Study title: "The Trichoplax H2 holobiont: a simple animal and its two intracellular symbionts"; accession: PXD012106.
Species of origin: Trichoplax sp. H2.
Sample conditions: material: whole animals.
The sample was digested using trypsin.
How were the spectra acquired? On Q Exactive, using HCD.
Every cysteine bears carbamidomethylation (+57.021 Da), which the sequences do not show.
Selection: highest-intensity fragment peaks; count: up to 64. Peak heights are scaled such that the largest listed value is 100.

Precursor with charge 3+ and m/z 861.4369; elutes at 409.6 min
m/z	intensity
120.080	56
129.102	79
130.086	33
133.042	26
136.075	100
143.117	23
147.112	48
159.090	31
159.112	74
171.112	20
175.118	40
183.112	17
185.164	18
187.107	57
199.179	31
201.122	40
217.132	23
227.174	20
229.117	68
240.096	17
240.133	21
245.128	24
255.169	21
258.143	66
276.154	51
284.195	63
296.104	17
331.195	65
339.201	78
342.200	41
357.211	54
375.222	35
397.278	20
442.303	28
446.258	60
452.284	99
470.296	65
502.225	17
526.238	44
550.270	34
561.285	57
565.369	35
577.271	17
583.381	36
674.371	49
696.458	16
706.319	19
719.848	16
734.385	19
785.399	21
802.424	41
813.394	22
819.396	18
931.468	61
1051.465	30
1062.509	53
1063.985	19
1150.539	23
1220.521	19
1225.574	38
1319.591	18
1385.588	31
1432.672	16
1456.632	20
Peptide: SVIGLIIGTGTNACYMEQLDAVEK (99%)
Chemical formula: C111H184N28O38S2 | Calculated mass: 2581.2768 Da | Precursor mass error: +4.7 ppm | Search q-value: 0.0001 | Source protein: Phosphotransferase (TRIADDRAFT_50939, B3S8Y6) | Position in protein: 174-197 | Precursor neutral mass: 2581.289 Da | Residues whose order the peaks leave open: S1-V2, I3-G4, G8-N12
Labelled peaks: imm. Y 136.075, b5-H2O 452.284, y1-H2O 129.102, b4-H2O 339.201, a2 159.112, int LD 229.117, y2-H2O 258.143, b5 470.296, int IGL 284.195, y8 931.468, y4 446.258, b2 187.107, y5 561.285, b4 357.211, y9 1062.509, y2 276.154, y6 674.371, y1 147.112, y7 802.424, int LD-CO 201.122, y10 1225.574, b6 583.381, b6-H2O 565.369, y3 375.222, y1-NH3 130.086, y11 1385.588, int LI-CO 199.179, a5 442.303, imm. C(cam) 133.042, int IG-CO 143.117, y7-NH3 785.399, int LI 227.174, y12 1456.632, int IG 171.112, int IGLI 397.278, b7 696.458